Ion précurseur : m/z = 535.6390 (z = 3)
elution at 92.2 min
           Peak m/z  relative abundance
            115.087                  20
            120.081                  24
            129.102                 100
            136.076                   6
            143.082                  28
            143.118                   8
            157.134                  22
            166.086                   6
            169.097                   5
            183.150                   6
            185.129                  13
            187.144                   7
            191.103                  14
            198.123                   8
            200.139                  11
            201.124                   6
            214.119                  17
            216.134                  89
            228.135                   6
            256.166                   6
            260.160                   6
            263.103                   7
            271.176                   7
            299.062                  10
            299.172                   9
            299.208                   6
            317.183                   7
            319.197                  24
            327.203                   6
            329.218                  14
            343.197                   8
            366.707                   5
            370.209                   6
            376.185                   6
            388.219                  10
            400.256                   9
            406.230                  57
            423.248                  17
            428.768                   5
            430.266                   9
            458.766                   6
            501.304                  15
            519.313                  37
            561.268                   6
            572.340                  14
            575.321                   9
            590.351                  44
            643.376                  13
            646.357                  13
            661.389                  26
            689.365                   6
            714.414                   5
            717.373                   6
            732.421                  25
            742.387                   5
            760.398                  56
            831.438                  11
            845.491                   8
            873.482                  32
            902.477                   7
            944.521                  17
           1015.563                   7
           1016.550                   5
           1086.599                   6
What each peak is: y2 +TA at 191.103; y3 +K at 319.197; y4 +S at 406.230; y5 +I at 519.313; y5^2+ at 260.160; y6 +A at 590.351; y7 +A at 661.389; y8 +A at 732.421; y13^2+ at 572.340; b2 +AK at 200.139; b5 +DFL at 575.321; b6 +A at 646.357; b8 +GG at 760.398; b9 +I at 873.482; b10 +A at 944.521; b11 +A at 1015.563; b12 +A at 1086.599; y4-18 at 388.219; y5-18 at 501.304; y7-18 at 643.376; y8-18 at 714.414; b8-18 at 742.387; a9 at 845.491; int AA-28 at 115.087; int AA at 143.082; int LA-28 at 157.134; int LA at 185.129; int SK-18 at 198.123; int IS at 201.124; int AAA at 214.119; int SK at 216.134; int GGI at 228.135; int IAA at 256.166; int DF at 263.103; int LAGG at 299.172; int SKT at 317.183; int IAAA at 327.203; int ISK at 329.218; int AAIS at 343.197; int DFL at 376.185; int AISK at 400.256; int ISKT at 430.266; F immonium at 120.081
Candidates, best first:
* AKDFLAGGIAAAISKTA | high
Chemical formula: C72H121N19O22
Calculated monoisotopic mass: 1603.8934 Da
Cleavages seen: 12 of 16
Protein: ADP/ATP translocase 3 (SLC25A6, P12236)
Specificity: one end was not made by the enzyme
Stretches of unproven order: A1-K2, D3-F4, T16-A17

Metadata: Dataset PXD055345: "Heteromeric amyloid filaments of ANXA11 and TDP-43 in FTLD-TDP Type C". Sample: Homo sapiens. Sample conditions: material: prefrontal cortex, sarkosyl-insoluble filament extract; clinical group: FTLD-TDP type C; extract: sarkosyl-insoluble, chymotrypsin digest; fraction: 3. For digestion, chymotrypsin was used. Acquisition: HCD on Q Exactive Plus.